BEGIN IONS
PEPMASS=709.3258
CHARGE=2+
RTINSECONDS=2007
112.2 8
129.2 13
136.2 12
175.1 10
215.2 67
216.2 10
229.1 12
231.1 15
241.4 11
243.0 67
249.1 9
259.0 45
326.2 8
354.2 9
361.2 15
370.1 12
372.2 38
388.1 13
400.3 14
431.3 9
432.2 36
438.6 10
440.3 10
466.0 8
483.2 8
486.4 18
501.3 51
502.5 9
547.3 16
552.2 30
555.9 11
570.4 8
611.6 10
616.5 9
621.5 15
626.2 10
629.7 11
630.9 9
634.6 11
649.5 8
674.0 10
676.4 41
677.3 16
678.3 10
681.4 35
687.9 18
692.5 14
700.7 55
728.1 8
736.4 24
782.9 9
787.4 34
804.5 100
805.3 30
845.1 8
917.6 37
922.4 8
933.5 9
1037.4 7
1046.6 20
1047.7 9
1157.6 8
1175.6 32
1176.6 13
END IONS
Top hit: LEEEIQEDAGER
ID confidence: 99%
Monoisotopic mass: 1416.6369 Da
Mass error: +0.1 ppm
Explained intensity: 54%
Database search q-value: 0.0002
Organism: Methylorubrum extorquens
Order taken from the database: L1-E2, G10-E11
What each peak is: y1 at 175.1; a2 at 215.2; b2 at 243.0; b3-H2O at 354.2; y3 at 361.2; b3 at 372.2; y4 at 432.2; b4-H2O at 483.2; b4 at 501.3; y5 at 547.3; y6 at 676.4; y6 13C at 677.3; prec-H2O++ at 700.7; y7 at 804.5; y7 13C at 805.3; y8 at 917.6; y9 at 1046.6; y9 13C at 1047.7; y10-H2O at 1157.6; y10 at 1175.6; y10 13C at 1176.6

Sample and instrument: The sample is from Methylorubrum extorquens PA1. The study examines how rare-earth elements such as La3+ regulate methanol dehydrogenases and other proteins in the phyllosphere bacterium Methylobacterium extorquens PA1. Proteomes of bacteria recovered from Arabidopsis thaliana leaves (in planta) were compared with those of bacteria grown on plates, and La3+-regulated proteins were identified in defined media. Sample details: strain: PA1; material: bacterial cells. The digestion used trypsin. Precursors were fragmented using HCD; instrument: Orbitrap Fusion. Fragment m/z values are accurate only to about 0.5.